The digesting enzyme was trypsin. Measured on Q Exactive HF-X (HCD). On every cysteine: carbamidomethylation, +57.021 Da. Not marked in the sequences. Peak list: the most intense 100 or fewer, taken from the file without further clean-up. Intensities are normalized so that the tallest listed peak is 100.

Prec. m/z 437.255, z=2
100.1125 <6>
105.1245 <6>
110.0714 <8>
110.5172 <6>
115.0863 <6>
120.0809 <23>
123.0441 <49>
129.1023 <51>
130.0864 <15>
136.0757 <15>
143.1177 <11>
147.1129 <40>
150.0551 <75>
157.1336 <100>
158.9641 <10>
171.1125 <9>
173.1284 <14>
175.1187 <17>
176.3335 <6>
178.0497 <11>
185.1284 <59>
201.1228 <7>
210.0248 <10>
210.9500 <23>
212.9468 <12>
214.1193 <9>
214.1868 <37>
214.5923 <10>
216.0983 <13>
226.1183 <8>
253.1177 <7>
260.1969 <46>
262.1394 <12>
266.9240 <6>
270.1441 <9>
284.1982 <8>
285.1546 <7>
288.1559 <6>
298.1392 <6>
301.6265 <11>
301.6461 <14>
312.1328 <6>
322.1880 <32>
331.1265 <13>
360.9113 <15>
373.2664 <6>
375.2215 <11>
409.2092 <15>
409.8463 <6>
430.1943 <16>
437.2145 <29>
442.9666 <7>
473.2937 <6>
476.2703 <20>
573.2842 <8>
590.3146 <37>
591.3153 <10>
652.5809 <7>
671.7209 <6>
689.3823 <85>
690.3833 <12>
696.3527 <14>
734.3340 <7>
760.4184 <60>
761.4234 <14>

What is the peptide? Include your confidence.
LAVNTDLK
Confidence in the match: 0.99

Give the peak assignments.
129.10 -> y1-H2O+ | 130.09 -> y1-NH3+ | 143.12 -> internal AV-CO | 147.11 -> y1+ | 157.13 -> a2+ | 171.11 -> internal AV | 185.13 -> b2+ | 214.12 -> internal VN | 216.10 -> internal NT | 260.20 -> y2+ | 284.20 -> b3+ | 285.15 -> internal AVN | 331.13 -> internal NTD | 375.22 -> y3+ | 430.19 -> internal VNTD | 476.27 -> y4+ | 573.28 -> y5-NH3+ | 590.31 -> y5+ | 591.32 -> y5+ M+1 | 689.38 -> y6+ | 690.38 -> y6+ M+1 | 760.42 -> y7+ | 761.42 -> y7+ M+1

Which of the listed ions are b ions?
b2 and b3.